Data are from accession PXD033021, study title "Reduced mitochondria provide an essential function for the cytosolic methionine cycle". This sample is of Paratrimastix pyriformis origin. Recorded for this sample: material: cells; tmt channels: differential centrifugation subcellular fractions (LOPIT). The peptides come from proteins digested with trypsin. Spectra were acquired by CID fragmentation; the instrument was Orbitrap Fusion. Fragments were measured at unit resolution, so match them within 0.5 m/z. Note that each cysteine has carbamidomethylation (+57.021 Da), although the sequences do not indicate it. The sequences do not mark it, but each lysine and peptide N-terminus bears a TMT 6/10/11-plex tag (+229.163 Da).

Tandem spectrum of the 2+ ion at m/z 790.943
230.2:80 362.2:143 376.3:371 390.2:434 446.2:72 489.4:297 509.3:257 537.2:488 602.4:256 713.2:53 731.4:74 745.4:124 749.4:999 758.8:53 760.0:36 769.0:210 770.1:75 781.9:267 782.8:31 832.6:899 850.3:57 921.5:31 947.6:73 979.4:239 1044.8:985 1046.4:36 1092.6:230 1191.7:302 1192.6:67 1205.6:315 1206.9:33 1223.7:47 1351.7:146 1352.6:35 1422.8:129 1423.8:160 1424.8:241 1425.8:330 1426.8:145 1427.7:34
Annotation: 376.3: y1 +K | 489.4: y2 +I | 602.4: y3 +I | 832.6: y5 +TE | 947.6: y6 +D | 1044.8: y7 +P | 1191.7: y8 +F | 390.2: b1 +C | 537.2: b2 +F | 749.4: b4 +PD | 850.3: b5 +T | 979.4: b6 +E | 1092.6: b7 +I | 1205.6: b8 +I | 362.2: a1 | 509.3: a2 | 781.9: precursor-H2O++ | 1192.6: y8 isotope
Peptide candidates:
- CFPDTEIIK [almost certain]
Modified residues: only the fixed ones | Chemical formula: C66[13C]8H119N13[15N]2O20S | Matched intensity: 75% | Bond coverage: 8 of 8 | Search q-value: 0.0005 | From protein: ornithine decarboxylase (PAPYR_3716, A0ABQ8UPN6) | Protein positions: 67-75 | Order taken from the database: none